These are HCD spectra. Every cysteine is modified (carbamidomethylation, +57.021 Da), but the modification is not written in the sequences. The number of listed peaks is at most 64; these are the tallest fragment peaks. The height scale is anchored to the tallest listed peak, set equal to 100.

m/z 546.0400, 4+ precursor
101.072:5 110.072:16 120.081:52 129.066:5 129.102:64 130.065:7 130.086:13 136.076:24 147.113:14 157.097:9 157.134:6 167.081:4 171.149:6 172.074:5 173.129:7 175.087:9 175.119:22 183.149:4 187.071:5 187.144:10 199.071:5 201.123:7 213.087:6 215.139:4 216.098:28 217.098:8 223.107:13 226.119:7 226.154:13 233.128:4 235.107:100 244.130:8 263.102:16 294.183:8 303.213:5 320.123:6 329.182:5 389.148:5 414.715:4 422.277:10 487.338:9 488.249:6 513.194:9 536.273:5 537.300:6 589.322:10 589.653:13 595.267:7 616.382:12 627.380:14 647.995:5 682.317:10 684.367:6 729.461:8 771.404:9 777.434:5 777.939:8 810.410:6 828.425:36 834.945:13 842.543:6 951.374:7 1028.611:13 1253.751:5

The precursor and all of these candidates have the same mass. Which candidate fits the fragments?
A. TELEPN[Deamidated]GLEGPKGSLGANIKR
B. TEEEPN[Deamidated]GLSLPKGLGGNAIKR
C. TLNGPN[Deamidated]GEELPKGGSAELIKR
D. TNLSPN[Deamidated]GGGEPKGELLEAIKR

Pick D, TNLSPN[Deamidated]GGGEPKGELLEAIKR.

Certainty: 90%
Explained peaks: 175.119 is y1+, 303.213 is y2+, 487.338 is y4+, 616.382 is y5+, 729.461 is y6+, 842.543 is y7+, 1028.611 is y9+, 1253.751 is y11+, 627.380 is y11++, 777.434 is y15++, 834.945 is y16++, 589.322 is y17+++, 216.098 is b2+, 329.182 is b3+, 199.071 is b2-NH3+, 513.194 is int PN[Deamidated]GGGE, 589.653 is y17+++ 13C, 777.939 is y15++ 13C